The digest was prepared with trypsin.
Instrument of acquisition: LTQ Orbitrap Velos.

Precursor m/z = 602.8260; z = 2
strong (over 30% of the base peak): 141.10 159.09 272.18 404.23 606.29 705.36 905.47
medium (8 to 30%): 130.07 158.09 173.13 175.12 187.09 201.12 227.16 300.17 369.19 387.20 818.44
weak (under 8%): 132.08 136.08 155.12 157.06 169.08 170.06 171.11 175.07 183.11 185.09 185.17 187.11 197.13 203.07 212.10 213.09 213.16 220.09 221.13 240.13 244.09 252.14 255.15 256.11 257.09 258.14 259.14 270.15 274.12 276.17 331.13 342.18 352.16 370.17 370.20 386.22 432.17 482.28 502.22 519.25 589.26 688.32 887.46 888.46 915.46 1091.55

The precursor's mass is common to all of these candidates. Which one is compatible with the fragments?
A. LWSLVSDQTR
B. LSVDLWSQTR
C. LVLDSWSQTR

A, namely LWSLVSDQTR. Count of matched b and y ions: 11 for A, 5 for B and 5 for C.

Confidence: 0.99
Matched peaks: y1-NH3 at 158.09, imm. W at 159.09, int. SL-CO at 173.13, int. SD-CO at 175.07, y1 at 175.12, int. SL-H2O at 183.11, int. LV-CO at 185.17, int. VS at 187.11, int. SL at 201.12, int. SD at 203.07, int. LV at 213.16, int. DQ at 244.09, int. WS-H2O at 256.11, y2-NH3 at 259.14, a2 at 272.18, int. WS at 274.12, y2 at 276.17, b2 at 300.17, int. SDQ at 331.13, b3-H2O at 369.19, y3-H2O at 386.22, b3 at 387.20, y3 at 404.23, int. SDQT at 432.17, b4-H2O at 482.28, y4-NH3 at 502.22, y4 at 519.25, y5-NH3 at 589.26, y5 at 606.29, y6-NH3 at 688.32, y6 at 705.36, y7 at 818.44, y8-H2O at 887.46, y8-NH3 at 888.46, y8 at 905.47, y9 at 1091.55